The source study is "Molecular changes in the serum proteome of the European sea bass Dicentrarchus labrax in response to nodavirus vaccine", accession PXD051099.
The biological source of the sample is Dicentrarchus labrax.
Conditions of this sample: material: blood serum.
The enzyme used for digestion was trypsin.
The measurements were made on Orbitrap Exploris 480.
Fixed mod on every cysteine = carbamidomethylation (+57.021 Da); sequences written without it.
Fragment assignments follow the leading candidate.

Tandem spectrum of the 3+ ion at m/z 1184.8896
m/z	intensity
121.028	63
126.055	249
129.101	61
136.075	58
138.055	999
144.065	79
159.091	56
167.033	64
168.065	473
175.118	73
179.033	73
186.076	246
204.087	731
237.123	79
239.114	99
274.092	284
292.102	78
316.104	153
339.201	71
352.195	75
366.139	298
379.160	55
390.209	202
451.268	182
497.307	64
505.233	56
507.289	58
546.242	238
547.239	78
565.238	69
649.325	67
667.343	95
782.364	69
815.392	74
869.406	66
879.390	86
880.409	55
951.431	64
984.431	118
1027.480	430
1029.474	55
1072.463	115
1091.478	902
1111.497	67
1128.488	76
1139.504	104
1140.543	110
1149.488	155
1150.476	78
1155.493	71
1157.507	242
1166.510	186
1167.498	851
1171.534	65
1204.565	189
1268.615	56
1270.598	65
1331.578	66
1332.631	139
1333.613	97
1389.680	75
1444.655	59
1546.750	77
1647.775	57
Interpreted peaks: y1 +R at 175.118, y4 +GSA at 390.209, y5 +D at 505.233, y8 +NM[Oxidation]I at 879.390, y10 +PD at 1091.478, y10 2+ at 546.242, y11 +L at 1204.565, y12 +Q at 1332.631, y15 +TDV at 1647.775, b3 +TYN at 379.160, b4 +W at 565.238, b7 +LLC at 951.431, b13 at 1546.750, y10-CH4SO at 1027.480, y12-CH4SO at 1268.615, y15-H2O 2+ at 815.392, b4-H2O at 547.239, b15-NH3 2+ at 880.409, a2 at 237.123, int(QLP) at 339.201, immonium Y at 136.075, immonium W at 159.091
Best hit: TYNWLLCPKGEALTEETDVQLPDNM[Oxidation]IDGSAR, probability 90%
Elemental formula: C152H238N40O54S2 | Calculated monoisotopic mass: 3551.6548 Da | Precursor mass error: -2.2 ppm | Explained intensity: 30% | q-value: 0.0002 | Order not fixed by the main ion series: T1-N3, L5-C7, P8-L13, T14-E16, T17-V19, P22-D23, N24-I26, G28-A30